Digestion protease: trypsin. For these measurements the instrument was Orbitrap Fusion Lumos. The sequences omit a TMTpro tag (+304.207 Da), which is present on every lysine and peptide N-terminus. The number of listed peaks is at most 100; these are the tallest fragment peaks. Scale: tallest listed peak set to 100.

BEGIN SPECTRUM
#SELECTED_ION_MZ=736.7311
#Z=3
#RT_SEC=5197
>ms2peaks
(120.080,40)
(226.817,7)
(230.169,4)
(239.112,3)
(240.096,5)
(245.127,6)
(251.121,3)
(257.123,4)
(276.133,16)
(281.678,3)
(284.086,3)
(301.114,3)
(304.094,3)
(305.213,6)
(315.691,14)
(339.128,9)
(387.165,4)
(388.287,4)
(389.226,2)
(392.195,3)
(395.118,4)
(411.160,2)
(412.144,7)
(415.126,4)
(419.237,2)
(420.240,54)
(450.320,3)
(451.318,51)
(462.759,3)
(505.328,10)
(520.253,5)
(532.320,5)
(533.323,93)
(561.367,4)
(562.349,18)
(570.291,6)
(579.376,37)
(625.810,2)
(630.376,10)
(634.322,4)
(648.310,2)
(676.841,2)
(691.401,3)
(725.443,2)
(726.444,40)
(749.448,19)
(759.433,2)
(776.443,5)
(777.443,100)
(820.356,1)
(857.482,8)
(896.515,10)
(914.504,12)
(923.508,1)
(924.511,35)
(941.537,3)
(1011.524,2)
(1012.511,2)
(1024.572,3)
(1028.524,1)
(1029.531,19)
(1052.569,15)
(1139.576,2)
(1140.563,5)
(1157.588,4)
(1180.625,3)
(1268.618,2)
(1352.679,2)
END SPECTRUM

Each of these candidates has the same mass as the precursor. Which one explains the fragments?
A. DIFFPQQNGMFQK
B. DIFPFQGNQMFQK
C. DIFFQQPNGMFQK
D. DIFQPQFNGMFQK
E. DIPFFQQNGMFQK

Answer: E (DIPFFQQNGMFQK).

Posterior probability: 0.99
Fragment matches:
- 451.32: y(1)
- 579.38: y(2)
- 726.44: y(3)
- 857.48: y(4)
- 914.50: y(5)
- 420.24: b(1)
- 533.32: b(2)
- 630.38: b(3)
- 777.44: b(4)
- 924.51: b(5)
- 1052.57: b(6)
- 1180.63: b(7)
- 561.37: y(2)-H2O
- 562.35: y(2)-NH3
- 281.68: y(2)-NH3²⁺
- 1011.52: y(6)-NH3
- 1139.58: y(7)-NH3
- 570.29: y(7)-NH3²⁺
- 634.32: y(8)-NH3²⁺
- 759.43: b(4)-H2O
- 505.33: a(2)
- 749.45: a(4)
- 896.52: a(5)
- 1024.57: a(6)
- 245.13: internal PF
- 257.12: internal QQ
- 276.13: internal FQ
- 392.20: internal PFF
- 520.25: internal PFFQ
- 648.31: internal PFFQQ
- 120.08: Imm-F
- 305.21: intact tag